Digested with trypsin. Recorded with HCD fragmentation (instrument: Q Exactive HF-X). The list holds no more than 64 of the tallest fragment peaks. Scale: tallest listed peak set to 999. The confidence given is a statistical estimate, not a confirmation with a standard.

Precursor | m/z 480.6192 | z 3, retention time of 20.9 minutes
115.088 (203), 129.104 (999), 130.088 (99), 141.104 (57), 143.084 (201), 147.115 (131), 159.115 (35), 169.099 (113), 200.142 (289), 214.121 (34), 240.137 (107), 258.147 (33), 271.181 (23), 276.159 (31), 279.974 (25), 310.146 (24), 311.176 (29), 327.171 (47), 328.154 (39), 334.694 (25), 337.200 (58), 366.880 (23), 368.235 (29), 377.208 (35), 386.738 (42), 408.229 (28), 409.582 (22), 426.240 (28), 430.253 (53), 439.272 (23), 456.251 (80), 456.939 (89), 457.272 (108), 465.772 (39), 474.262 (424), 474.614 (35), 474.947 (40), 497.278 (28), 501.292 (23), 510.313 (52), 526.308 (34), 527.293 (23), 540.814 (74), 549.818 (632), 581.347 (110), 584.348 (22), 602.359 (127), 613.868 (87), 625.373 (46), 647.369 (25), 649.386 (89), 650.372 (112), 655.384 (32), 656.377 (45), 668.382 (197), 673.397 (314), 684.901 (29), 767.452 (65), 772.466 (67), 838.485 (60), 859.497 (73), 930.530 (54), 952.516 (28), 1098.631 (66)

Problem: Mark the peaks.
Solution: y1 147.115, y2 276.159, y3 377.208, y4 474.262, y5 602.359, y6 673.397, y6^2 337.200, y7 772.466, y7^2 386.738, y8 859.497, y8^2 430.253, y9 930.530, y9^2 465.772, y10^2 501.292, y11 1098.631, y11^2 549.818, y12^2 613.868, y12^3 409.582, y13^2 649.386, y14^2 684.901, y14^3 456.939, b2 143.084, b3 214.121, b5 439.272, b6 510.313, b7 581.347, b8 668.382, b8^2 334.694, b9 767.452, b10 838.485, b14^2 647.369, y1-18 129.104, y1-17 130.088, y2-18 258.147, y4-18 456.251, y5-18 584.348, y6-18 655.384, y6-17 656.377, y11-18^2 540.814, b8-18 650.372, a2 115.088, precursor-18^3 474.614, precursor-17^3 474.947, internal-PA-28 141.104, internal-PA 169.099, internal-AK 200.142, internal-PAA 240.137, internal-AAK 271.181, internal-PTE-18 310.146, internal-PAAS 327.171, internal-PTE 328.154, internal-AAKP 368.235, internal-PAASV 426.240, internal-PAASVA 497.278, y14^3 iso1 457.272

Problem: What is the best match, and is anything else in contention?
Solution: AAAKPAASVAKPTEK (confidence 0.99)